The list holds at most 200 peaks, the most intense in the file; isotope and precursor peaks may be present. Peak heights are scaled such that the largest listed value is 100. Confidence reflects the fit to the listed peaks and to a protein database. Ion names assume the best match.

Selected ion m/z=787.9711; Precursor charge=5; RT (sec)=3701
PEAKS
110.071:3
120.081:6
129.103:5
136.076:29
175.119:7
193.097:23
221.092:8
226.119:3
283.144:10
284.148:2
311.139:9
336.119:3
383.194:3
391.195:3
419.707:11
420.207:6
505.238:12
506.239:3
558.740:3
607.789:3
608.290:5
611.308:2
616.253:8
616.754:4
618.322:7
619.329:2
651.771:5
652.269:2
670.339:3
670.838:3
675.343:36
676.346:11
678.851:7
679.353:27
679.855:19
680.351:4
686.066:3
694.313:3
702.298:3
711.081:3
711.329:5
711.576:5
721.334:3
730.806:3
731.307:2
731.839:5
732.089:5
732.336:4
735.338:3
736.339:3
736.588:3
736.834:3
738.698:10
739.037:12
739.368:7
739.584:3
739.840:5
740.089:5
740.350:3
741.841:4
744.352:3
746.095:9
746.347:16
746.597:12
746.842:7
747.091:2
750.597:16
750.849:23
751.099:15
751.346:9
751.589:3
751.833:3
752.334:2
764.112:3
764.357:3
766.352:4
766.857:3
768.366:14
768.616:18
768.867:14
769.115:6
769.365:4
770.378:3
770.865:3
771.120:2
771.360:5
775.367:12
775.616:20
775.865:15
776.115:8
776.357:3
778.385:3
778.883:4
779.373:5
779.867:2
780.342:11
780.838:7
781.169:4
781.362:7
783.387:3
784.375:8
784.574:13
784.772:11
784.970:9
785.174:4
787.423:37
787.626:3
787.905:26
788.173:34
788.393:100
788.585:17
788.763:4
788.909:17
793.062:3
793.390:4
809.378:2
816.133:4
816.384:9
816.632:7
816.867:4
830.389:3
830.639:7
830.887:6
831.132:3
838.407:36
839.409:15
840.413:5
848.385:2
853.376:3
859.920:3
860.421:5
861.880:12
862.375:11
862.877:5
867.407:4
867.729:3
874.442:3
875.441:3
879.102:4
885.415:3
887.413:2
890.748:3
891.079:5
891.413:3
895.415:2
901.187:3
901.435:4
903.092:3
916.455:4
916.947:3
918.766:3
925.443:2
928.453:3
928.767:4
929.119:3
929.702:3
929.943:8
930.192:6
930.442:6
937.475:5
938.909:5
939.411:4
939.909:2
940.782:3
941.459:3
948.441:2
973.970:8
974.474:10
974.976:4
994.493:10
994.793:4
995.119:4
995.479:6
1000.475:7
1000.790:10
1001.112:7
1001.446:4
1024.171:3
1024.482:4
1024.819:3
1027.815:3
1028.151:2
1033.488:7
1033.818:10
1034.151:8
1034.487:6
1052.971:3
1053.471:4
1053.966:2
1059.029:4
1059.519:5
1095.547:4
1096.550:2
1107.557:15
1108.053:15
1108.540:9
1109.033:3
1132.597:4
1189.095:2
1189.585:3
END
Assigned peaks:
y1+	175.119
y3+	391.195
y4+	505.238
y5+	618.322
y6+	675.343
y7+	838.407
y7++	419.707
y8+	937.475
y9+	994.493
y10+	1095.547
y16++	859.920
y17++	916.455
y17+++	611.308
y18++	973.970
y20++	1059.029
y21++	1107.557
y21+++	738.698
y22++	1189.095
y22+++	793.062
y27+++	940.782
b2+	221.092
b3+	336.119
b10++	558.740
b11++	616.253
b12++	651.771
b13++	702.298
b14++	730.806
b15++	780.342
b16++	861.880
b18++	938.909
b20++	1052.971
b30+++	1033.488
y14-H2O++	744.352
a2+	193.097
parent-H2O^5	784.375
parent-NH3^5	784.574
int PGID	383.194
imm H	110.071
imm Y	136.076
y7++ M+1	420.207
y4+ M+1	506.239
b11++ M+1	616.754
y5+ M+1	619.329
b12++ M+1	652.269
y6+ M+1	676.346
b14++ M+1	731.307
y21+++ M+1	739.037
y21+++ M+2	739.368
b15++ M+1	780.838
parent-NH3^5 M+1	784.772
parent-NH3^5 M+2	784.970
parent-NH3^5 M+3	785.174
y22+++ M+1	793.390
y7+ M+1	839.409
y7+ M+2	840.413
y16++ M+1	860.421
b16++ M+1	862.375
b16++ M+2	862.877
b18++ M+1	939.411
b18++ M+2	939.909
y18++ M+1	974.474
y18++ M+2	974.976
b30+++ M+1	1033.818
b30+++ M+2	1034.151
b30+++ M+3	1034.487
b20++ M+1	1053.471
b20++ M+2	1053.966
y10+ M+1	1096.550
y21++ M+1	1108.053
Leading candidate: GYDGDTNKQHDATGVYPGIDIGRDHGTTGVYGLNTDR
How sure: confident
PTMs: none | Molecular formula: C166H251N51O61 | Monoisotopic mass: 3934.8106 Da | Precursor mass error: +2.1 ppm | Explained intensity: 37% | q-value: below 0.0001 | Order taken from the database: G1-Y2, G4-H10, G22-T27, T35-D36

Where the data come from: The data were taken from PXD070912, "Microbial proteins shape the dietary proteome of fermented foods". Conditions of this sample: material: tempeh; extract: SDS lysate, S-Trap tryptic peptides. The digesting enzyme was trypsin. Spectra were acquired by HCD fragmentation; the instrument was Orbitrap Exploris 480.